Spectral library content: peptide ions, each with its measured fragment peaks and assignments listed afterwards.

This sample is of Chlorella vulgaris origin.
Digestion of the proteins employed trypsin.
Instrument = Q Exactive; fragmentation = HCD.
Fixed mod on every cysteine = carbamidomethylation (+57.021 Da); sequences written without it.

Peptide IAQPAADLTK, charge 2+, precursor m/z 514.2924
101.071  63 [immonium Q]
102.055  11
110.071  11
115.087  8
116.071  7
120.081  16
129.102  73 [y1-H2O]
130.086  17 [y1-NH3]
136.076  10
141.102  8
143.081  7
143.118  7
145.097  15
147.113  26 [y1]
148.060  7
156.076  12
157.097  60
157.133  23 [a2]
169.097  10
169.133  7
171.149  41
173.092  20
175.119  21
183.149  24
185.092  44
185.128  22 [b2]
187.071  9
197.128  12
199.144  9
200.103  9
201.086  8
204.135  9
205.081  8
209.091  7
211.144  8
244.165  23
248.160  13 [y2]
280.164  7
313.187  8 [b3]
315.202  9
329.155  7
331.124  7
355.160  19 [int PAAD]
358.203  8 [y7²⁺]
361.244  9 [y3]
401.204  8 [int ADLT]
413.226  17 [y8-H2O²⁺]
440.250  7
444.214  12
444.260  7
451.267  9
458.757  8
468.245  9 [int PAADL]
470.249  26
547.310  10 [y5]
557.300  10
618.347  14 [y6]
672.333  8
715.398  66 [y7]
729.351  100
788.412  11
826.433  10 [y8-NH3]
829.440  19
842.435  72
P(correct): 99%

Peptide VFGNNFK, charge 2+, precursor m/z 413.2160
101.071  3
103.055  2
110.071  12
115.087  3
120.081  100 [immonium F]
127.050  1
129.102  15 [y1-H2O]
130.086  8 [y1-NH3]
136.076  5
143.081  1
143.118  8
147.113  11 [y1]
157.133  2
169.097  2
171.113  1
172.072  8 [int GN]
173.128  5
175.119  8
183.149  3
201.123  2
205.097  1 [int FG]
209.102  2
214.118  2
219.128  1
219.149  40 [a2]
229.093  2 [int NN]
234.124  5
239.114  2
247.143  3 [b2]
258.119  3
260.196  1
269.087  3
276.170  3 [a3]
286.114  12 [int GNN]
288.203  1
294.181  13 [y2]
361.182  4
364.221  1
371.135  4
388.161  4
391.199  4 [y3-NH3]
405.188  5
408.224  10 [y3]
416.156  4
433.183  8 [int FGNN]
505.239  3 [y4-NH3]
514.297  3
517.299  1
518.202  3
522.267  5 [y4]
535.228  4
544.248  1
545.236  2
552.255  3
561.294  2
562.258  5 [y5-NH3]
566.291  1
579.288  50 [y5]
581.292  3
625.331  2
630.380  2
684.400  2
709.331  5 [y6-NH3]
726.356  38 [y6]
P(correct): 99%

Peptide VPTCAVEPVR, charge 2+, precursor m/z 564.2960
101.071  84
102.055  15 [immonium E]
110.071  13
120.081  18
127.087  31
129.066  14
129.102  84
130.086  17
136.076  18
141.102  16
143.118  24
147.113  32
155.082  22
158.093  14 [y1-NH3]
159.113  30
169.097  16
169.134  23 [a2]
171.113  41
172.108  85
173.092  12
175.119  77 [y1]
186.087  10
187.071  12
187.107  11
197.128  20 [b2]
199.108  20
200.103  33
212.103  20
226.118  14
246.156  27
251.102  26
269.125  21
283.139  11
287.135  11
354.213  12 [y3-NH3]
371.239  27 [y3]
374.213  22
375.198  11
417.247  14
447.231  40
465.281  11
470.254  55
475.263  18
493.273  11
500.284  29 [y4]
514.764  53 [y9²⁺]
560.314  11
599.351  20 [y5]
629.325  100
631.349  10
670.390  41 [y6]
728.401  13
744.351  19
747.325  13
755.452  14
785.422  16
830.416  50 [y7]
842.447  39
930.452  44
931.463  70 [y8]
939.502  18
940.492  13
1001.482  11
1028.507  11 [y9]
P(correct): 99%